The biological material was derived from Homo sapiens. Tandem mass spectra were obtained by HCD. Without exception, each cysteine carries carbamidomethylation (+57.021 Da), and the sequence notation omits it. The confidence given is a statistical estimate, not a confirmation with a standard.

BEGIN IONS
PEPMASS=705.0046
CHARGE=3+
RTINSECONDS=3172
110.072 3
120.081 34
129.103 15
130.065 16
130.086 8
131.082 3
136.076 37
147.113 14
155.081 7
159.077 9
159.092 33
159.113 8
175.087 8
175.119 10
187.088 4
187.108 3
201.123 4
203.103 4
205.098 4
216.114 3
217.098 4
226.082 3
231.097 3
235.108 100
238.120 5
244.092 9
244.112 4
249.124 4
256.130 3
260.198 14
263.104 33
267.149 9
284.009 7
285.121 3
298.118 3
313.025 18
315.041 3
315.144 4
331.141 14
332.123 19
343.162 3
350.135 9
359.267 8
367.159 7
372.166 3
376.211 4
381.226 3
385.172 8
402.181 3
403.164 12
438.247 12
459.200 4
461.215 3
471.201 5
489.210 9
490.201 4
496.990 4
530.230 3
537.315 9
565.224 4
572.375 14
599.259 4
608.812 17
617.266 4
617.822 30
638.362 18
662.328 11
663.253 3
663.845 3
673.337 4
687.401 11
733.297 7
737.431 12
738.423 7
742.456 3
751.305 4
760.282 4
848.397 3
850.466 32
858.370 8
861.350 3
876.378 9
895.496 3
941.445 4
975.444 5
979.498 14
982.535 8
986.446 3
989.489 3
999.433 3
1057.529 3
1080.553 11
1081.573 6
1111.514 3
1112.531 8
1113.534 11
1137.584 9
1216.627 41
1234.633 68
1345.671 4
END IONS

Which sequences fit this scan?
DFSASGWQPGTEYDNVVLK
Estimated probability: 0.99

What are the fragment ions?
mz,ion
120.081,F immonium
129.103,y1-18
130.086,y1-17
131.082,int(SA-28)
136.076,Y immonium
147.113,y1
155.081,int(PG)
159.077,int(SA)
159.092,W immonium
203.103,int(TE-28)
231.097,int(TE)
235.108,a2
238.120,int(PGT-18)
256.130,int(PGT)
260.198,y2
263.104,b2
315.144,int(WQ)
331.141,int(SGW)
332.123,b3-18
350.135,b3
359.267,y3
372.166,int(GWQ)
385.172,int(PGTE)
402.181,int(ASGW)
403.164,b4-18
459.200,int(SGWQ)
490.201,b5-18
565.224,b6
572.375,y5
608.812,y11-18^2
617.822,y11^2
673.337,y12-17^2
687.401,y6
733.297,b7-18
751.305,b7
850.466,y7
861.350,b8-18
979.498,y8
1080.553,y9
1137.584,y10
1216.627,y11-18
1234.633,y11
1345.671,y12-17

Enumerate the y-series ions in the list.
y1, y2, y3, y5, y6, y7, y8, y9, y10 and y11.

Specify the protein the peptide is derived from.
Docking protein 2 (DOK2, O60496), residues 390 to 408.

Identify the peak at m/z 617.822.
The peak at m/z 617.822 is the ion y11^2, which here means the last 11 residues (PGTEYDNVVLK), charge 2+.

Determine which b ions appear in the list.
b2, b3, b6 and b7.